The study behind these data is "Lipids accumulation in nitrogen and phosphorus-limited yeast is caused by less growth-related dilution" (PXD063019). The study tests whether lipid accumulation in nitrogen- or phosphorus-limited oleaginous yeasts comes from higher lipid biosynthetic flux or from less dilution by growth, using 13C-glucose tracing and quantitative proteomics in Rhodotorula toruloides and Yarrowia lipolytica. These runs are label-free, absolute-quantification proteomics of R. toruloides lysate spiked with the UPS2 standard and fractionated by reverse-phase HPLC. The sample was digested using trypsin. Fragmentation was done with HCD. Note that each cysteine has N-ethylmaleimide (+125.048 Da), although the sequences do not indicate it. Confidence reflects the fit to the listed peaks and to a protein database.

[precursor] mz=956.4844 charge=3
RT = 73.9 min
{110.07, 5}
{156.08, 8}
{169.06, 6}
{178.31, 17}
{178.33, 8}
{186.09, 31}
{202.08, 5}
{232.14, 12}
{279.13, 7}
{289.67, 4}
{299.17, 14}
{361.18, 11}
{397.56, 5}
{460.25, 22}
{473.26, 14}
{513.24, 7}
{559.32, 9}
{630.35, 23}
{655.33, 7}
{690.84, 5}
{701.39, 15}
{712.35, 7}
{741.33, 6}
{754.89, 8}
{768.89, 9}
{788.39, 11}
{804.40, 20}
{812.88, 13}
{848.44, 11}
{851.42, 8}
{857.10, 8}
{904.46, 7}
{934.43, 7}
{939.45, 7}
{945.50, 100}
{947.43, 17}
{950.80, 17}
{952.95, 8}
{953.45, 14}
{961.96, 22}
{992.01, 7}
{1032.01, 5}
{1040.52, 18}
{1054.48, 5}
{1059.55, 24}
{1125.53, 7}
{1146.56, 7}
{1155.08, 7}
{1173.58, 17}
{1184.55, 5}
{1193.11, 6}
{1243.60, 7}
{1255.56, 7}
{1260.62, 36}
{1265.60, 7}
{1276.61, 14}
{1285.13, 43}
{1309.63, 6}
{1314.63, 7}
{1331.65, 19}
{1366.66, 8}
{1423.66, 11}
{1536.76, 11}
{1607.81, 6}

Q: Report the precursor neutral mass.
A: 2866.431 Da. Working: subtract the proton mass 1.00728 from the m/z, then multiply by 3.

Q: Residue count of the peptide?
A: Residues: 29.

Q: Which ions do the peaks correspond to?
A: 232.14 y2 | 361.18 y3 | 460.25 y4 | 559.32 y5 | 630.35 y6 | 701.39 y7 | 848.44 y8 | 945.50 y9 | 473.26 y9(2+) | 1059.55 y10 | 1173.58 y11 | 1260.62 y12 | 1331.65 y13 | 992.01 y20(2+) | 1040.52 y21(2+) | 1193.11 y24(2+) | 1285.13 y26(2+) | 186.09 b2 | 299.17 b3 | 788.39 b8 | 1265.60 b13 | 1366.66 b14 | 1423.66 b15 | 712.35 b15(2+) | 1536.76 b16 | 768.89 b16(2+) | 1607.81 b17 | 804.40 b17(2+) | 961.96 b20(2+) | 1243.60 y12-NH3 | 1314.63 y13-NH3 | 1032.01 y21-NH3(2+) | 1276.61 y26-NH3(2+) | 169.06 b2-NH3 | 952.95 b20-H2O(2+) | 953.45 b20-NH3(2+) | 1146.56 b24-NH3(2+) | 1309.63 b27-H2O(2+) | 950.80 parent-NH3(3+) | 202.08 int SN | 110.07 imm. H

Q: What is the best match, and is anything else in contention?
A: ANLPSPAHPPPGETGLASNNPFAAVVEGR (99%)